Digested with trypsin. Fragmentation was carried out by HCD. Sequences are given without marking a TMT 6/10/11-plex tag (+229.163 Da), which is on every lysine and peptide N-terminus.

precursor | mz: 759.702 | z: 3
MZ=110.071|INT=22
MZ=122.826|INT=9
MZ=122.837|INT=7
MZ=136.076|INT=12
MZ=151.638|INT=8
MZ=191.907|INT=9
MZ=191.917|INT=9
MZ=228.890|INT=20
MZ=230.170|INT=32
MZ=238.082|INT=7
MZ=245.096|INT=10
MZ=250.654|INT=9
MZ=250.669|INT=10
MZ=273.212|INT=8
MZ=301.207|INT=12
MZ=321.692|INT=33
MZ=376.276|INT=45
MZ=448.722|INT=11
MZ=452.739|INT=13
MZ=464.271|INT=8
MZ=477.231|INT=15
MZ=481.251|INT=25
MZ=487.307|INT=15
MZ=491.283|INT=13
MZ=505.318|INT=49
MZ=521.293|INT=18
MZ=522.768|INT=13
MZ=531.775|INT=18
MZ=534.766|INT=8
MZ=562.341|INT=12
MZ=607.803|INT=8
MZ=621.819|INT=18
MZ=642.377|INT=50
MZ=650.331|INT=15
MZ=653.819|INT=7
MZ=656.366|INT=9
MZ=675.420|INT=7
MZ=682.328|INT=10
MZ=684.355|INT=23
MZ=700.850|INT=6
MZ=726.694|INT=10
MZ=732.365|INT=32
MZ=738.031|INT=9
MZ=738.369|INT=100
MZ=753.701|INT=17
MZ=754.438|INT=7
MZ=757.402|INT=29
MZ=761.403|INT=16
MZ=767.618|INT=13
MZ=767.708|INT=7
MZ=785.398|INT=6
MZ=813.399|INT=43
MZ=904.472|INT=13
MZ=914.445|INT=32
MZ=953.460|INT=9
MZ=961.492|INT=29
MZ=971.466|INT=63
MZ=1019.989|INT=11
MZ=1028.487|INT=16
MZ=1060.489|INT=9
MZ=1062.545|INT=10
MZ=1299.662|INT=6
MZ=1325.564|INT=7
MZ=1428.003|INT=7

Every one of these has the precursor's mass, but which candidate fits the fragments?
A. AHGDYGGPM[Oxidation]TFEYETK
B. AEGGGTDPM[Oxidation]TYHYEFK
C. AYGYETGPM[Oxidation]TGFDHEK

Select C (AYGYETGPM[Oxidation]TGFDHEK).

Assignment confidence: confident, 99%
Fragment annotation:
Imm-H	110.071
Imm-Y	136.076
cleaved tag	230.170
internal PM[Oxidation]	245.096
a(1)	273.212
b(1)	301.207
y(3)(2+)	321.692
y(1)	376.276
y(5)(2+)	452.739
b(2)	464.271
y(6)(2+)	481.251
y(2)-H2O	487.307
y(2)	505.318
b(3)	521.293
y(7)-H2O(2+)	522.768
y(7)(2+)	531.775
y(9)-CH4SO(2+)	621.819
y(3)	642.377
y(10)-CH4SO(2+)	650.331
y(9)(2+)	653.819
y(10)(2+)	682.328
b(4)	684.355
parent-CH4SO(3+)	738.369
parent-H2O(3+)	753.701
y(4)	757.402
a(5)	785.398
b(5)	813.399
y(5)	904.472
b(6)	914.445
b(7)-H2O	953.460
y(6)	961.492
b(7)	971.466
y(7)	1062.545